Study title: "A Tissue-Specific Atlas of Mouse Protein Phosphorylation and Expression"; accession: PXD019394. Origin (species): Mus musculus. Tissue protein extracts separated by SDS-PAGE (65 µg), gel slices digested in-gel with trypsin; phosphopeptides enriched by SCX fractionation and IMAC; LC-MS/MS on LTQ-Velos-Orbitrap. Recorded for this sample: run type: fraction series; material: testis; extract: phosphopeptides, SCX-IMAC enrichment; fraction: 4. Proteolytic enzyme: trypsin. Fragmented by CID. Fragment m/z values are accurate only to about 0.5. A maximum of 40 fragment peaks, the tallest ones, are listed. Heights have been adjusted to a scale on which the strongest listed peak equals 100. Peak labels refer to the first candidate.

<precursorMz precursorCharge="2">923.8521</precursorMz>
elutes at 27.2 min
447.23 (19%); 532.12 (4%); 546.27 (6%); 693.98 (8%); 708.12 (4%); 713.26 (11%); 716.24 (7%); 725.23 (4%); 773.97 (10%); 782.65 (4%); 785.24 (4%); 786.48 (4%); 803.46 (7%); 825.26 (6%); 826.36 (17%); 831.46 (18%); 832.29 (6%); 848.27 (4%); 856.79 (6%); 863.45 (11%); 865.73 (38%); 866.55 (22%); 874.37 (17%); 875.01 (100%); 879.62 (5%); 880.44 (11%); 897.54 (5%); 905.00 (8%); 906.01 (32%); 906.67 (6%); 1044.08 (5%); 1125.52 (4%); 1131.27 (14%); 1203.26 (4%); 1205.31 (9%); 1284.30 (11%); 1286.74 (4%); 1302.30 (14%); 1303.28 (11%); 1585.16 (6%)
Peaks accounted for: 447.23 -> y4; 546.27 -> y5 +V; 713.26 -> y6 +S[+79.9663]; 1131.27 -> y10; 716.24 -> b7; 803.46 -> b8 +S; 825.26 -> y7-NH3; 831.46 -> y8-H3PO4; 1205.31 -> y12-H3PO4; 725.23 -> y14-H3PO4^2; 782.65 -> y15-H3PO4^2; 785.24 -> b8-H2O; 1203.26 -> b12-H3PO4; 1302.30 -> b13-H3PO4; 875.01 -> parent-H3PO4^2; 832.29 -> y8-H3PO4+i
ID: LADDEGDSDSES[+79.9663]VGQSR
Est. probability: 0.75
Also possible: LADDEGDSDS[+79.9663]ESVGQSR 0.20
Taxon: Mus musculus | Neutral mass: 1845.690 Da